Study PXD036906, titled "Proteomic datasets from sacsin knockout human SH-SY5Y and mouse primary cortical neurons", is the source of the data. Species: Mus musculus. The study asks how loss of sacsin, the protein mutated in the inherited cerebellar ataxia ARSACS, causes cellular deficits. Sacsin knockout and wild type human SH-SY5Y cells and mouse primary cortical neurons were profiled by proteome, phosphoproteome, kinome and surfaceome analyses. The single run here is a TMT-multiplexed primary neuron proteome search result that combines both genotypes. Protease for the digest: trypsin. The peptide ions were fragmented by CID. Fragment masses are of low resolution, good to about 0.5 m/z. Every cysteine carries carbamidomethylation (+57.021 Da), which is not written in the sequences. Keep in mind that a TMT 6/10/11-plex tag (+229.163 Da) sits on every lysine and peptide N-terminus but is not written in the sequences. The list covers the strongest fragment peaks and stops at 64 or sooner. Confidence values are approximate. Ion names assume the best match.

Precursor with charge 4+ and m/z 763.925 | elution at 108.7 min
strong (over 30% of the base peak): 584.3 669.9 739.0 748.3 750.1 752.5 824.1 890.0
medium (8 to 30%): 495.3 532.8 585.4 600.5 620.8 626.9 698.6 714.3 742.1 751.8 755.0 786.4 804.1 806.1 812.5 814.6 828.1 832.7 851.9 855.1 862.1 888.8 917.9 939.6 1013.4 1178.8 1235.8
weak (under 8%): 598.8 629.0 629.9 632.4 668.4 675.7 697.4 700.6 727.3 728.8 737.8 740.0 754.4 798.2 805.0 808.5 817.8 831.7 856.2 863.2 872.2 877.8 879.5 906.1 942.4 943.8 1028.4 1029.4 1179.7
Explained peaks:
y(5)+	584.3
y(6)+ +I	697.4
y(7)+ +D	812.5
y(9)+ +SE	1028.4
y(25)+++	851.9
b(8)++	495.3
b(10)++ +PL	600.5
b(11)++ +G	629.0
b(14)++ +PPG	754.4
b(15)++ +V	804.1
b(16)++ +G	832.7
b(17)++ +L	888.8
b(18)++ +T	939.6
b(19)++ +F	1013.4
b(22)++ +SED	1178.8
y(17)-H2O++	890.0
y(5)+ isotope	585.4
Interpretation: AQAALHPAPLGPPGVGLTFSEDIPALQR
Confidence: 99%
Bonds covered: 13 of 27 | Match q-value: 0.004 | Protein: Leucine zipper putative tumor suppressor 1 (Lzts1, P60853) | Position in protein: 478-505 | Order taken from the database: A1-A3, A4-A8, P9-L10, P12-G14, S20-E21, P24-R28